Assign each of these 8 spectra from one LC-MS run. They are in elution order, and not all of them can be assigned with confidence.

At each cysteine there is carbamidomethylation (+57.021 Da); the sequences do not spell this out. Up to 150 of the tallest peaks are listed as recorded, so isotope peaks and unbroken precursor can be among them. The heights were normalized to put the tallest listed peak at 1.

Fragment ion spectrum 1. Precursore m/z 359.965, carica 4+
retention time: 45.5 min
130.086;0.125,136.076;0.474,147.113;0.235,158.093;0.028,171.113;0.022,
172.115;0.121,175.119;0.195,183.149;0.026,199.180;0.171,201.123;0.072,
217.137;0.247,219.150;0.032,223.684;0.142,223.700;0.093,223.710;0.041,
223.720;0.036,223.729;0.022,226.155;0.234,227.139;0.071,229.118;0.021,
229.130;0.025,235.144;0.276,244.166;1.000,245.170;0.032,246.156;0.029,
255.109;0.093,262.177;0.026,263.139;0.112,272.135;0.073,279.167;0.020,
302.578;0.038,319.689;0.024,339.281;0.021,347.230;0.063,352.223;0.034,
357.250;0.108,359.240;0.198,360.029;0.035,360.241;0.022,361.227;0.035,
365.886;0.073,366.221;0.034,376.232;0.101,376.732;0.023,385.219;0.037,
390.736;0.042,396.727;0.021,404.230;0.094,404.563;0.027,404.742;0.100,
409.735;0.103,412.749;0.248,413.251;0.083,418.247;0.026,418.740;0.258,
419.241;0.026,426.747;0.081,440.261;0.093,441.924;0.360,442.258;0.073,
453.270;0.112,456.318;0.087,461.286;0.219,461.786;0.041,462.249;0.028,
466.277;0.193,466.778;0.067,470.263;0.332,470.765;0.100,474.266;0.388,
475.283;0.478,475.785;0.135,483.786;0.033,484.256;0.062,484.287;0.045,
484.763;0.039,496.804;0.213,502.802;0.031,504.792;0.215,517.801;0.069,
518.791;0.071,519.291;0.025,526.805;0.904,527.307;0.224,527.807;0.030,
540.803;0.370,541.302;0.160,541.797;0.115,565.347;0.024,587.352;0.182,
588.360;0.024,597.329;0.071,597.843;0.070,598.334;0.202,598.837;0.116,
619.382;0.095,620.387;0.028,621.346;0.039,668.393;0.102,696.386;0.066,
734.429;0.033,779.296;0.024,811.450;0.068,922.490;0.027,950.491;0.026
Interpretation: unassigned
Measured neutral mass: 1435.831 Da

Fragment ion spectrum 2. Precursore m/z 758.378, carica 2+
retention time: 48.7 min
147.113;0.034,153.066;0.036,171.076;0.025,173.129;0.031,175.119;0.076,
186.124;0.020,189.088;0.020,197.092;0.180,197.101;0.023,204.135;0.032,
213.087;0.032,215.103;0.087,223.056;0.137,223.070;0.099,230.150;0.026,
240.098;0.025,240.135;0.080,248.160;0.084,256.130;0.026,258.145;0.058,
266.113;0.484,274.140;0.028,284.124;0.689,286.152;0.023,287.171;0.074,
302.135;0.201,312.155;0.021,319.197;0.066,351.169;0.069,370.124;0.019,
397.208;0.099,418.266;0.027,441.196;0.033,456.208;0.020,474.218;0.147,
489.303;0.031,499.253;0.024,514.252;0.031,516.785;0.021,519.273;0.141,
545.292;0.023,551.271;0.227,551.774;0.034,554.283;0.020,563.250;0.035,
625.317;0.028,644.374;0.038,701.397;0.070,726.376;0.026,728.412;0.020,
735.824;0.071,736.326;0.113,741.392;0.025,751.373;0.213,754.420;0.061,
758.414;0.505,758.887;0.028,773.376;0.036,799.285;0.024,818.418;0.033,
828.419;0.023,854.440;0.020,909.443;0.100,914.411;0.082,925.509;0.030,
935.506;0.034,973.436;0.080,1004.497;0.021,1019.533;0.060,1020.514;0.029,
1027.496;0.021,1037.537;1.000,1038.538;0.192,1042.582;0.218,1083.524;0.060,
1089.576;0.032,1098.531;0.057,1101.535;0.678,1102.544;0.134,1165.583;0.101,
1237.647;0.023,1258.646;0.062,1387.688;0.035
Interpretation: unidentified
Measured neutral mass: 1514.741 Da

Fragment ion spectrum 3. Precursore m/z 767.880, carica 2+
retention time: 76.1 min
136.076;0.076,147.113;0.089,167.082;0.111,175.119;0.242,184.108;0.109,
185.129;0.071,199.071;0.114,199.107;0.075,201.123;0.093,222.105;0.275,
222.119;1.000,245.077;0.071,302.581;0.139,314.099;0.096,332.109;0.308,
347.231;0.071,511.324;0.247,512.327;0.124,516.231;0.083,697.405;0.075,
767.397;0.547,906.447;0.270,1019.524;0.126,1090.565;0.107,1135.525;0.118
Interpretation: DTDLAIDDESLLSK (prob. 90%)
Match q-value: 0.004
Measured neutral mass: 1533.745 Da
Residues whose order the peaks leave open: D1-D3, D7-L11, L12-S13
Labelled peaks:
147.113: y1+
199.071: b2-H2O+
314.099: b3-H2O+
332.109: b3+
347.231: y3+
516.231: b5+
906.447: y8+
1019.524: y9+
1090.565: y10+

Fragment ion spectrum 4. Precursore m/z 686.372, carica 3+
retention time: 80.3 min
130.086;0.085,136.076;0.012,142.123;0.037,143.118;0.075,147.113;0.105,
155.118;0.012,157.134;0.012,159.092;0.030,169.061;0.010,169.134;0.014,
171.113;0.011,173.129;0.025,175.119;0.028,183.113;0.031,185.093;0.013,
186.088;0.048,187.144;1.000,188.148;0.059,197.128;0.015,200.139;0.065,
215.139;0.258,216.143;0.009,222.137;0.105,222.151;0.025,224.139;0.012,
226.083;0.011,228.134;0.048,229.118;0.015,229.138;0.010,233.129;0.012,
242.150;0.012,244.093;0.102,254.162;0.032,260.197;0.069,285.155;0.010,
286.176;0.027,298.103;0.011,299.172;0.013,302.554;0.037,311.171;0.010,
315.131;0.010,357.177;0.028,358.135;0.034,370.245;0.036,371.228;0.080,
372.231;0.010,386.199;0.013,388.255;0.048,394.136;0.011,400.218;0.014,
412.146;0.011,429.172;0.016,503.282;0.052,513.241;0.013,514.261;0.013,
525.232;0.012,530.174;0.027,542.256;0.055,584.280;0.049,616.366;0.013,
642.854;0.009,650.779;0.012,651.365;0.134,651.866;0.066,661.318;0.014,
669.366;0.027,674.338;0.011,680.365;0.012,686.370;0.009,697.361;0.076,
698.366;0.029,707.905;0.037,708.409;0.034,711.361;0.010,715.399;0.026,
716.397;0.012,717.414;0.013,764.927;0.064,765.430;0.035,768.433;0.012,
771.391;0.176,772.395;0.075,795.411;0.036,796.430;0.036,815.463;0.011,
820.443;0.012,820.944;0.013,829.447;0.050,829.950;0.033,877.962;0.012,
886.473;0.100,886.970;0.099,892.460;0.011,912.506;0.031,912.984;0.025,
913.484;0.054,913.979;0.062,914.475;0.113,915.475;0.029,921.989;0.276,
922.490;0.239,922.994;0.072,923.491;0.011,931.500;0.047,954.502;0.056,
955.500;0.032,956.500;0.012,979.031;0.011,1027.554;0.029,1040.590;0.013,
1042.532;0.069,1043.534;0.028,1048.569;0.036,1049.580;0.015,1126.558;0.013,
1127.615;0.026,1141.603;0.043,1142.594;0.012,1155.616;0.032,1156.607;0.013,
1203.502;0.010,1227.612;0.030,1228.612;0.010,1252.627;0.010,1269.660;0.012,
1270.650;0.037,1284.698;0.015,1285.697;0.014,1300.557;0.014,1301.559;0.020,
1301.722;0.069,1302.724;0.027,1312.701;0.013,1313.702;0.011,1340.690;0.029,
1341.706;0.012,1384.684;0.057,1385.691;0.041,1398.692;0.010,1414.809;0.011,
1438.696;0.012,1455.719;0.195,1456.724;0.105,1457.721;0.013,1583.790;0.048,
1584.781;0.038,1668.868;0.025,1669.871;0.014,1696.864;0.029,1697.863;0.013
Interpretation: no confident match
Measured neutral mass: 2056.094 Da

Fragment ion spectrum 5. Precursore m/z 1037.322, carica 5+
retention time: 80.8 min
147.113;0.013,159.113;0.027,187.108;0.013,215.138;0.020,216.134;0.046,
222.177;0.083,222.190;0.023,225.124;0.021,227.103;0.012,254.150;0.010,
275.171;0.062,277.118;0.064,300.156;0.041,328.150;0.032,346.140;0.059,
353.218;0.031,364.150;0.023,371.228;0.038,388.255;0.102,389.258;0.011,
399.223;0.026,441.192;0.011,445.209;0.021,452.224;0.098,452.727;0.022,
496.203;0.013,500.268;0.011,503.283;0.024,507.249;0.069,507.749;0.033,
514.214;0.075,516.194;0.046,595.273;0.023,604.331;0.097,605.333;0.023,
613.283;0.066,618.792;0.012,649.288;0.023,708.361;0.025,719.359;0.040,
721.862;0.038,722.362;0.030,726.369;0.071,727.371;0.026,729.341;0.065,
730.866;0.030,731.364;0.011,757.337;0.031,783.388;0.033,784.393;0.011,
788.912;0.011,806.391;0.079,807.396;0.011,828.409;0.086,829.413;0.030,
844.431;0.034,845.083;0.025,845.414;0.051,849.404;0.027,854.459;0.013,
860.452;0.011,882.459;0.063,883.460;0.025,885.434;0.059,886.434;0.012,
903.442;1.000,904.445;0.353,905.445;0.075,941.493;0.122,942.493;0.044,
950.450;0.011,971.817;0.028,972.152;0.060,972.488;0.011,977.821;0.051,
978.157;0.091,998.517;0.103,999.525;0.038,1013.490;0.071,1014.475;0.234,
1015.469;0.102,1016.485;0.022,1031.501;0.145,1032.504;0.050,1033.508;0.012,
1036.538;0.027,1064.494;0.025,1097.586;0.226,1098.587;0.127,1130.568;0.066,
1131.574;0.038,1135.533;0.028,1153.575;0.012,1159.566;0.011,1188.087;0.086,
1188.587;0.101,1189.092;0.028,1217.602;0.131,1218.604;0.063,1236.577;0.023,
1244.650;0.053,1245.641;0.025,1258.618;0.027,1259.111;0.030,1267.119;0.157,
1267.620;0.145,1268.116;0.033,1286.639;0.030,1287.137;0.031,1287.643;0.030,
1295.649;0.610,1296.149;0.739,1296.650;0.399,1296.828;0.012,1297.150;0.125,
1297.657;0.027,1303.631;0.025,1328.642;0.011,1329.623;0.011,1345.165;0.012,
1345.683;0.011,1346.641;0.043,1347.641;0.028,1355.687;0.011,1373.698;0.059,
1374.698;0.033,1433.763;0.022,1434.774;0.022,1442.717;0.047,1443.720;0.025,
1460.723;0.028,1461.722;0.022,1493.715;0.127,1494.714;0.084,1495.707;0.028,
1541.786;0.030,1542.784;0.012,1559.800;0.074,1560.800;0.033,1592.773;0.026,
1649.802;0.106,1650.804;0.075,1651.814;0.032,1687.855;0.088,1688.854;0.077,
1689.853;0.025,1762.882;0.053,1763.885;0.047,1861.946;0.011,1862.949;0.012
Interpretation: no confident match
Measured neutral mass: 5181.574 Da

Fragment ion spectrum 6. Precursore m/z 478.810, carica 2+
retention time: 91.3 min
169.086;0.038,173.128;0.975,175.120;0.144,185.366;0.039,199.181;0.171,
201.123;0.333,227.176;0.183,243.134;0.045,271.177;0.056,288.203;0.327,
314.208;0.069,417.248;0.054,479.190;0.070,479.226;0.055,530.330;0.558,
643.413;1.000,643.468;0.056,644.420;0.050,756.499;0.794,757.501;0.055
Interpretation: TVIIAVVNK (prob. 80%) / anything else (prob. 20%)
Measured neutral mass: 955.605 Da
Labelled peaks:
173.128: a2+
199.181: internal-II-CO
201.123: b2+
227.176: internal-II
314.208: b3+
530.330: y5+
643.413: y6+
644.420: y6+ iso1
756.499: y7+
757.501: y7+ iso1

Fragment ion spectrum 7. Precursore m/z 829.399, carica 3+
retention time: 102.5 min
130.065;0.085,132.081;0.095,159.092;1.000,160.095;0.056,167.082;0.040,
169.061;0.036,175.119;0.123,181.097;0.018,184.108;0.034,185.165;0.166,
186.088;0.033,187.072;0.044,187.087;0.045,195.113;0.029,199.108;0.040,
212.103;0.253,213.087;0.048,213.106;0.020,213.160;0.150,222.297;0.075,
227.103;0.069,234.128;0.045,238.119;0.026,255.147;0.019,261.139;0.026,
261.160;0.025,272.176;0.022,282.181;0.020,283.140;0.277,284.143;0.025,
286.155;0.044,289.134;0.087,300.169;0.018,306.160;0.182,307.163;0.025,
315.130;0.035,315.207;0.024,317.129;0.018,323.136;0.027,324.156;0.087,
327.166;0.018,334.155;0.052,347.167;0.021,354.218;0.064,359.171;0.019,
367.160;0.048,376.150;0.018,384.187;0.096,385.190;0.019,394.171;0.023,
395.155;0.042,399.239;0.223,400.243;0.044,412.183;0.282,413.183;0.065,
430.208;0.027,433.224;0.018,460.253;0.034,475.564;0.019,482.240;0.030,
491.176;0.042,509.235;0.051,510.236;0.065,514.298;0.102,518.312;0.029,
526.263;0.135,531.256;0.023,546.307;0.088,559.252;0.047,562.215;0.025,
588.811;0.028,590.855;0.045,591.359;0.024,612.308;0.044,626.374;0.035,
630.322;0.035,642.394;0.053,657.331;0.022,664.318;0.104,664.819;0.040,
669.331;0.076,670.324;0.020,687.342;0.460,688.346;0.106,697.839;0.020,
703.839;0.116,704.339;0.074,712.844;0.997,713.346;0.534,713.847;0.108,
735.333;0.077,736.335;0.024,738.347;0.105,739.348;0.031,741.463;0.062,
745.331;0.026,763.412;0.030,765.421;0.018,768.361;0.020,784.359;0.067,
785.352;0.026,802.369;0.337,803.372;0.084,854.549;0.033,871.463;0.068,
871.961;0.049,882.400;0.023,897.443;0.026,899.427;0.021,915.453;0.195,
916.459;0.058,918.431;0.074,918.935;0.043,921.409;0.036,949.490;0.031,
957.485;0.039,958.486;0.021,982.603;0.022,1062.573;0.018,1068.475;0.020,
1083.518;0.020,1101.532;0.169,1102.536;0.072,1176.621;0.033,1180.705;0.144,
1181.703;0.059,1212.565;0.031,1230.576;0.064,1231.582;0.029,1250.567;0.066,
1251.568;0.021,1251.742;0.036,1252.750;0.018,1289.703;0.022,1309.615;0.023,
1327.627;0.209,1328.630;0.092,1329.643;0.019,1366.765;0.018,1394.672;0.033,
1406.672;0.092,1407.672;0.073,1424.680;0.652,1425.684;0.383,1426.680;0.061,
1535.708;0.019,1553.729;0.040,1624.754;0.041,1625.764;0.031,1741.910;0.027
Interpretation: no peptide assigned
Measured neutral mass: 2485.175 Da
Part of the spectrum fits: EGVPTAVSHGLWLNIPDYDAPTQLVKPLER (4+), giving y1+ 175.119, b2+ 187.072, y4+ 514.298, y5+ 642.394, y6+ 741.463, y7+ 854.549, y8+ 982.603, y10+ 1180.705, y11+ 1251.742, y12+ 1366.765, y15+ 1741.910

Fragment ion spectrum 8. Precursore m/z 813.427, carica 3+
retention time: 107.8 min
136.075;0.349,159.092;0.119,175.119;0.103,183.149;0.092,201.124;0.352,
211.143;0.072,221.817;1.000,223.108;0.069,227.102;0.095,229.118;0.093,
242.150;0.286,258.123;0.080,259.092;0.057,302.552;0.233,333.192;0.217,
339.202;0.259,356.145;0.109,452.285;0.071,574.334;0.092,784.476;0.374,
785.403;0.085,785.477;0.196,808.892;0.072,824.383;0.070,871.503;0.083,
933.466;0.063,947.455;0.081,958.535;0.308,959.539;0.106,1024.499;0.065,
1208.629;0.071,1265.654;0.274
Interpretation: AGLFDEEGKLLGSYSSPIQIWK (prob. 90%)
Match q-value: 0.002
Measured neutral mass: 2437.259 Da
Residues whose order the peaks leave open: A1-L3, F4-K9, S13-Y14, P17-I18, Q19-I20, W21-K22
Labelled peaks:
136.075: imm Y
159.092: imm W
183.149: internal-PI-CO
211.143: internal-PI
242.150: b3+
259.092: internal-EE
333.192: y2+
339.202: internal-PIQ
452.285: internal-PIQI
574.334: y4+
784.476: y6+
785.477: y6+ iso1
871.503: y7+
947.455: b9+
958.535: y8+
959.539: y8+ iso1
1208.629: y10+
1265.654: y11+

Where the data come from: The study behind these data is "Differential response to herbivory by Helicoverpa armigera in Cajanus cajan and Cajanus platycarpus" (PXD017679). Sample organism: Cajanus cajan. Recorded for this sample: material: leaf. Proteins were proteolysed with trypsin. MS used: Q Exactive HF.